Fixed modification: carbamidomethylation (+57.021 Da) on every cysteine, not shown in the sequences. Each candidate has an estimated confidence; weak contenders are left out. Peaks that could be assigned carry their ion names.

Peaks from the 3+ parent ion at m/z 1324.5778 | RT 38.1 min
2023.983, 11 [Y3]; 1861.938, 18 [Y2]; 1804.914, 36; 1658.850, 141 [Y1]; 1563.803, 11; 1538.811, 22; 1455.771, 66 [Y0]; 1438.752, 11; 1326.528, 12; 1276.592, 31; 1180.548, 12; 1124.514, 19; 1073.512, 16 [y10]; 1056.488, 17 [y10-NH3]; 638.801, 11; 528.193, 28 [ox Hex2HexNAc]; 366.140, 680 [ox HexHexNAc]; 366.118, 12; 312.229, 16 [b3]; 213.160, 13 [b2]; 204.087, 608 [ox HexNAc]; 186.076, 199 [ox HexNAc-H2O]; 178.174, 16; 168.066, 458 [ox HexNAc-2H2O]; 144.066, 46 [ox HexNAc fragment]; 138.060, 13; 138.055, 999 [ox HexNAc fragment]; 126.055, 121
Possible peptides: {"VLVAPPSEEANTTK carrying about 2515 Da of N-glycan of unsettled composition, taking the precursor as the M+1 isotope peak": "90%"}

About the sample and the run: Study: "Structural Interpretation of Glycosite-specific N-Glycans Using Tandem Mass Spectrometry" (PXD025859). The study develops StrucGP, an algorithm for interpreting site-specific N-glycan structures on intact glycopeptides from tandem mass spectra. Intact glycopeptides from mouse brain, Drosophila cells and a mixture of four standard glycoproteins were analysed, using different combinations of desalting and enrichment columns and exoglycosidase digestions (sialidase, fucosidase, hexosaminidase, galactosidase) to validate the structure assignments. Recorded for this sample: organism: Mus musculus; material: brain; treatment: sialidase. Proteins were subjected to digestion with trypsin. Instrument: Orbitrap Fusion Lumos (fragmentation by HCD).